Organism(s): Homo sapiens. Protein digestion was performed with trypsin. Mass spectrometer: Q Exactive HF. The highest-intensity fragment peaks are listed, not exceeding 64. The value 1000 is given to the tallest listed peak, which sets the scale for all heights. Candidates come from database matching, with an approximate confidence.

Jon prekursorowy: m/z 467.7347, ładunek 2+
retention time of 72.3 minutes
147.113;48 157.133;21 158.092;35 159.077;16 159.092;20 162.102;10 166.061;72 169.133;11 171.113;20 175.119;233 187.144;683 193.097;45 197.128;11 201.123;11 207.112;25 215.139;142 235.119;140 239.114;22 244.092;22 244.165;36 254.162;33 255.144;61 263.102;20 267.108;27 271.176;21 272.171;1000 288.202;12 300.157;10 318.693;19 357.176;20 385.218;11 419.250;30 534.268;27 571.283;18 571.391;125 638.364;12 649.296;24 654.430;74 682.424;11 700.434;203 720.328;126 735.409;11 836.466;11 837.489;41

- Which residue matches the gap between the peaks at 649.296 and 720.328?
  Gap 71.032: alanine (A), residue mass 71.037.

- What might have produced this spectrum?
  TLADFDPR, very strong

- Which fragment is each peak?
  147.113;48[unassigned] 157.133;21[unassigned] 158.092;35[y1-NH3] 159.077;16[unassigned] 159.092;20[unassigned] 162.102;10[unassigned] 166.061;72[unassigned] 169.133;11[unassigned] 171.113;20[unassigned] 175.119;233[y1] 187.144;683[a2] 193.097;45[unassigned] 197.128;11[b2-H2O] 201.123;11[unassigned] 207.112;25[unassigned] 215.139;142[b2] 235.119;140[unassigned] 239.114;22[unassigned] 244.092;22[unassigned] 244.165;36[unassigned] 254.162;33[y2-H2O] 255.144;61[y2-NH3] 263.102;20[int. DF] 267.108;27[unassigned] 271.176;21[unassigned] 272.171;1000[y2] 288.202;12[unassigned] 300.157;10[int. LAD] 318.693;19[unassigned] 357.176;20[unassigned] 385.218;11[unassigned] 419.250;30[unassigned] 534.268;27[y4] 571.283;18[unassigned] 571.391;125[unassigned] 638.364;12[unassigned] 649.296;24[y5] 654.430;74[unassigned] 682.424;11[unassigned] 700.434;203[unassigned] 720.328;126[y6] 735.409;11[unassigned] 836.466;11[unassigned] 837.489;41[unassigned]

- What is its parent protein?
  Ephrin type-A receptor 2 (EPHA2, P29317), residues 883 to 890.

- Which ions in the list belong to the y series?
  y1, y2, y4, y5 and y6.

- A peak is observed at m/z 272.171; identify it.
  For m/z 272.171, the assignment is y2: the last 2 residues (PR), charge 1+.

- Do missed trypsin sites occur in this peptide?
  None were missed.